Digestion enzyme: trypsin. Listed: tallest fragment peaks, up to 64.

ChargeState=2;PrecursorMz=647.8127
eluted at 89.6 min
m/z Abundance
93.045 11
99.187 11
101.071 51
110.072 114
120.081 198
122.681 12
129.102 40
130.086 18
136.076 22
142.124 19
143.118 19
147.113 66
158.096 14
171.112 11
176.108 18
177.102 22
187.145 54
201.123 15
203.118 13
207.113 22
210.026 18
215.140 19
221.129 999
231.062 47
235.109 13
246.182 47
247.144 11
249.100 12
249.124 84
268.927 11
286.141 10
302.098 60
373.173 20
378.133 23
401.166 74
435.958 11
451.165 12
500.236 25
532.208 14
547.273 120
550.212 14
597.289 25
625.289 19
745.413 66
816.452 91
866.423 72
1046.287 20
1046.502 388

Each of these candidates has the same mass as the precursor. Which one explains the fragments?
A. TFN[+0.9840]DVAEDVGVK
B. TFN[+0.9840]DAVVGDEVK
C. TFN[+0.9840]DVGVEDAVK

The answer is B. The b and y ions that match come to 6 for A, 9 for B and 6 for C.

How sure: confident, 98%
Fragment assignments:
  221.13 a2
  1046.50 y10
  120.08 F immonium
  547.27 y5
  816.45 y8
  249.12 b2
  401.17 internal N[+0.9840]DAV
  147.11 y1
  745.41 y7
  302.10 internal N[+0.9840]DA
  231.06 internal N[+0.9840]D
  246.18 y2
  129.10 y1-H2O
  597.29 y11(2+)
  378.13 internal FN[+0.9840]D
  143.12 internal AV-CO
  130.09 y1-NH3
  532.21 b5-H2O
  550.21 b5
  171.11 internal AV
  286.14 internal DAV